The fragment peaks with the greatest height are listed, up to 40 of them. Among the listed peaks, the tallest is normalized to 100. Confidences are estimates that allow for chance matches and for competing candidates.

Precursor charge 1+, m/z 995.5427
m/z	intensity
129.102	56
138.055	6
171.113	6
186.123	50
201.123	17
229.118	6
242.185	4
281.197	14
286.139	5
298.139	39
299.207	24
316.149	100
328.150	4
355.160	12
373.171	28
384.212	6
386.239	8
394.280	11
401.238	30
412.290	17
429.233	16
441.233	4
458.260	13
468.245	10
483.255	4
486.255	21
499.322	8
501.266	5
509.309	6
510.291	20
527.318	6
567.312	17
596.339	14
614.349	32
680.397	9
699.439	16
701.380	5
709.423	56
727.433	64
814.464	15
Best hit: LSDLGKLSY
How sure: 0.99
Not ruled out: none in contention
Molecular formula: C45H74N10O15
Mass error: +1.9 ppm
Backbone bonds with an ion: 7 of 8
From protein: Histone acetyltransferase KAT8 (KAT8, Q9H7Z6)
Position in protein: 353-361
Organism: Homo sapiens
Observed mass: 994.535 Da
What each peak is:
171.113  int LG
186.123  int GK
201.123  b2
229.118  int DL
242.185  int KL
286.139  int DLG
299.207  int LGK
316.149  b3
373.171  int SDLG
386.239  int GKLS
401.238  a4
412.290  int LGKL
429.233  b4
458.260  a5
468.245  b5-H2O
486.255  b5
510.291  y4
567.312  y5
596.339  b6-H2O
614.349  b6
680.397  y6
699.439  a7
709.423  b7-H2O
727.433  b7
814.464  b8

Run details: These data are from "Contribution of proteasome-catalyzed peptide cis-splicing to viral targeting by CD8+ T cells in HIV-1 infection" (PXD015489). Organism(s): Homo sapiens. Sample details: strain: C8166; material: T cell line cells; treatment: uninfected; extract: HLA class I-bound peptides (W6/32 immunoprecipitation). Digestion: none; peptides measured without protease treatment. What were the spectra measured on? Orbitrap Fusion Lumos.